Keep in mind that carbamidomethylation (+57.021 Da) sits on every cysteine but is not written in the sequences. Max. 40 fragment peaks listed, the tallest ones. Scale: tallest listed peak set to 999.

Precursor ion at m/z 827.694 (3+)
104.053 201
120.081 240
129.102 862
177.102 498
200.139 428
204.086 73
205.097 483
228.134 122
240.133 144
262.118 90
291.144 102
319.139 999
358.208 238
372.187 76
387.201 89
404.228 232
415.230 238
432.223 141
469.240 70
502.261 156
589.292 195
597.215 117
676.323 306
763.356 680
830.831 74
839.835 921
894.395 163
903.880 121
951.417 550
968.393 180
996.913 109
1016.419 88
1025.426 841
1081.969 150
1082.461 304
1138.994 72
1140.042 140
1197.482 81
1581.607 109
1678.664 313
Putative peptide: GFNIGGEKPPGDDDMGMSSSSGPGGK (0.99)
Modifications: none
Molecular formula: C101H157N29O40S2
Explained intensity: 94%
Bonds covered: 17 of 25
Protein's organism: Marchantia polymorpha
Precursor neutral mass: 2480.060 Da
Residues whose order the peaks leave open: G1-F2, G6-E7, P10-D13, P23-K26
Explained peaks: 358.208 -> y4, 415.230 -> y5, 502.261 -> y6, 589.292 -> y7, 676.323 -> y8, 763.356 -> y9, 894.395 -> y10, 951.417 -> y11, 1082.461 -> y12, 1197.482 -> y13, 1581.607 -> y17, 1678.664 -> y18, 839.835 -> y18 2+, 903.880 -> y19 2+, 996.913 -> y21 2+, 1025.426 -> y22 2+, 1081.969 -> y23 2+, 1138.994 -> y24 2+, 205.097 -> b2, 319.139 -> b3, 432.223 -> b4, 129.102 -> y1-H2O, 830.831 -> y18-H2O 2+, 1016.419 -> y22-H2O 2+, 177.102 -> a2, 291.144 -> a3, 404.228 -> a4, 200.139 -> int. NI-CO, 228.134 -> int. NI, 262.118 -> int. FN, 372.187 -> int. GGEK, 597.215 -> int. PPGDDD, 104.053 -> M immonium, 120.081 -> F immonium

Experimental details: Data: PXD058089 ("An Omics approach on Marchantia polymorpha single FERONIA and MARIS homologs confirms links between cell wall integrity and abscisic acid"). Source species: Marchantia polymorpha. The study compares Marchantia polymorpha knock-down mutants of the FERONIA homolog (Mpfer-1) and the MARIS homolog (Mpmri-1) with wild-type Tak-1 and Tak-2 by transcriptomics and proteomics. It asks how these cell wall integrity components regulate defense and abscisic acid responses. Sample details: run type: fraction series; material: thallus with rhizoids; pooled conditions: Tak-1, Tak-2, Mpfer-1, Mpmri-1; extract: strong cation exchange fractionation; fraction: SCX fraction 6. The proteins underwent trypsin digestion. The measurements used Q Exactive Plus as the mass spectrometer and HCD for fragmentation.